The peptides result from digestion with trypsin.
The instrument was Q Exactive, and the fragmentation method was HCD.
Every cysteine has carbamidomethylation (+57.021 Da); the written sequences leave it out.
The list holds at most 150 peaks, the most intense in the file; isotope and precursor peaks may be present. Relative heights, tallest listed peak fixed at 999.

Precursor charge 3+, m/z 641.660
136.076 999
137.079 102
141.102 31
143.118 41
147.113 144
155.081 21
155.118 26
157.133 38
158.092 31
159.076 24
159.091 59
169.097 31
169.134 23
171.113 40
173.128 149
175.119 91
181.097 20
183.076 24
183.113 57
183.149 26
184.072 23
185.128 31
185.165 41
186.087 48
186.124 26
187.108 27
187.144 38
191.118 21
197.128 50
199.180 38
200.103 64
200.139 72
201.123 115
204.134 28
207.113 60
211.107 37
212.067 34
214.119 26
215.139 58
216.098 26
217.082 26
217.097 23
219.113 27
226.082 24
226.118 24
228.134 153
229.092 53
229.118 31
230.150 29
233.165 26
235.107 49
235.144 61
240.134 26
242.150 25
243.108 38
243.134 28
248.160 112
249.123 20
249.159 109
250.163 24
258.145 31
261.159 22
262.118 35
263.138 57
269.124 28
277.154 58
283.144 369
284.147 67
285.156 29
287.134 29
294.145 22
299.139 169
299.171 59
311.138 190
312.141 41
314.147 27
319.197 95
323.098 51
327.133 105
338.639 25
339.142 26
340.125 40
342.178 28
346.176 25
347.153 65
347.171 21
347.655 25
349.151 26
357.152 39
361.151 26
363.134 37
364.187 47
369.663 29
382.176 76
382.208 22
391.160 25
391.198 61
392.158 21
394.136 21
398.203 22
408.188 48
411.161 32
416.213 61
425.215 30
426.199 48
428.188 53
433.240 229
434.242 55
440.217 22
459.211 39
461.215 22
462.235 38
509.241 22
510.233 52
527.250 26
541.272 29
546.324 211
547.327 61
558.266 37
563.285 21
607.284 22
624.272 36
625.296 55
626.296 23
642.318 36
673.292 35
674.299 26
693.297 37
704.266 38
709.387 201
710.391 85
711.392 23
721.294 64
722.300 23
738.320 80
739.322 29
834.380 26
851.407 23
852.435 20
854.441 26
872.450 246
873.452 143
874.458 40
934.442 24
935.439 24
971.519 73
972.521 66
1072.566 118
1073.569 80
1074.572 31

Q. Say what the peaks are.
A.
147.11	y1
248.16	y2
319.20	y3
433.24	y4
546.32	y5
709.39	y6
872.45	y7
971.52	y8
1072.57	y9
311.14	b2
382.18	b3
510.23	b4
624.27	b5
738.32	b6
851.41	b7
230.15	y2-H2O
416.21	y4-NH3
854.44	y7-H2O
721.29	b6-NH3
834.38	b7-NH3
934.44	b8-H2O
283.14	a2
158.09	int. NA-CO
173.13	int. TV-CO
183.11	int. TV-H2O
186.09	int. NA
187.14	int. IT-CO
191.12	int. FA-CO
197.13	int. IT-H2O
200.10	int. AQ
200.14	int. NI-CO
201.12	int. TV
215.14	int. IT
219.11	int. FA
228.13	int. NI
229.09	int. NN
235.14	int. VY-CO
243.11	int. QN
249.16	int. YI-CO
263.14	int. VY
269.12	int. NAT-H2O
277.15	int. YI
287.13	int. NAT
299.14	int. YY-CO
299.17	int. INA
314.15	int. AQN
327.13	int. YY
342.18	int. NNI
346.18	int. TVY-H2O
347.17	int. FAQ
357.15	int. QNN
364.19	int. TVY
391.20	int. YIN
426.20	int. VYY
428.19	int. AQNN
440.22	int. YYI
461.22	int. FAQN
462.24	int. YINA
527.25	int. TVYY
136.08	Y immonium
137.08	Y immonium 13C
250.16	int. YI-CO 13C
284.15	a2 13C
312.14	b2 13C
434.24	y4 13C
547.33	y5 13C
710.39	y6 13C
711.39	y6 13C2
722.30	b6-NH3 13C
739.32	b6 13C
873.45	y7 13C
874.46	y7 13C2
935.44	b8-H2O 13C
972.52	y8 13C
1073.57	y9 13C
1074.57	y9 13C2

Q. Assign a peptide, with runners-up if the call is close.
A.
* YFAQNNITVYYINATK [99%]

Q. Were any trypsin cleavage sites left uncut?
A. Missed cleavages: none.